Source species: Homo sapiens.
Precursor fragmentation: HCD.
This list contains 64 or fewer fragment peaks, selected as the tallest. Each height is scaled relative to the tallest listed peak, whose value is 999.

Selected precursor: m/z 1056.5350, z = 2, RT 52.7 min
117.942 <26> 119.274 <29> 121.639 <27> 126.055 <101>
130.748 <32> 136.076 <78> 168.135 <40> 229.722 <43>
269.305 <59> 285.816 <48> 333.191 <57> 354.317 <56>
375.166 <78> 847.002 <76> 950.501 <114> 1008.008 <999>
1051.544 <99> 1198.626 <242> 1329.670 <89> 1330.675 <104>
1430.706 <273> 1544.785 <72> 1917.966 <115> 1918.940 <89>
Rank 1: PPPYNLTMFTGNAYIVASR, 90%
Mods: none | Theoretical neutral mass: 2111.0510 Da | Error: +2.1 ppm | Share of listed intensity explained: 76% | Backbone bonds with an ion: 8 of 18 | Species: Homo sapiens | Precursor neutral mass: 2111.055 Da
Peaks accounted for: 136.076 = Y immonium | 333.191 = y3 | 375.166 = int. PYN | 950.501 = y9 | 1008.008 = y18++ | 1051.544 = y10 | 1198.626 = y11 | 1329.670 = y12 | 1330.675 = y12 iso1 | 1430.706 = y13 | 1917.966 = y17